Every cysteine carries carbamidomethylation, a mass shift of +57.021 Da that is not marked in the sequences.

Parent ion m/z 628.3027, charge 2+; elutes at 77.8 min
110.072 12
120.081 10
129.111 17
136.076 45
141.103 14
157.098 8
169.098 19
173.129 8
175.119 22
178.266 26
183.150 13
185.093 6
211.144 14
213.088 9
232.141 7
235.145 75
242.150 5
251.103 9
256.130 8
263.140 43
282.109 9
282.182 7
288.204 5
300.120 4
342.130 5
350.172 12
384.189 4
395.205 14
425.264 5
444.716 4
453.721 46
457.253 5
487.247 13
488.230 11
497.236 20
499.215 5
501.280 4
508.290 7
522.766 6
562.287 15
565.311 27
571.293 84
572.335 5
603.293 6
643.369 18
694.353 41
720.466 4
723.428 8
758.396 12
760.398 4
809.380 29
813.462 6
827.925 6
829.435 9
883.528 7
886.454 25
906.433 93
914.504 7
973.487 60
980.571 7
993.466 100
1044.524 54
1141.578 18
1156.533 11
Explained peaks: {"175.119": "y1", "232.141": "y2", "395.205": "y3", "508.290": "y4", "565.311": "y5", "694.353": "y6", "809.380": "y7", "906.433": "y8", "453.721": "y8(2+)", "993.466": "y9", "497.236": "y9(2+)", "1156.533": "y10", "263.140": "b2", "350.172": "b3", "444.716": "y8-H2O(2+)", "488.230": "y9-H2O(2+)", "235.145": "a2", "157.098": "int SP-CO", "185.093": "int SP", "213.088": "int PD", "251.103": "int YS", "282.109": "int SPD-H2O", "300.120": "int SPD", "342.130": "int PDE", "136.076": "imm. Y"}
Assignment: VYSPDEGIYGR
Confidence: very high
Modified residues: none; Precursor error: +2.2 ppm; Matched intensity: 54%; Measured neutral mass: 1254.591 Da; Residues whose order the peaks leave open: none

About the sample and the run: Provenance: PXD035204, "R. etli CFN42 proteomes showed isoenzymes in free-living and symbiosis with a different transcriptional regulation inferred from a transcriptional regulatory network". The sample derives from Rhizobium etli CFN 42. Recorded for this sample: strain: CFN42; material: free-living cells; setting: free-living culture; time: 6 h growth; medium: minimal medium with ammonium chloride and succinate. The peptides come from proteins digested with trypsin. Acquisition details: instrument LTQ, fragmentation HCD.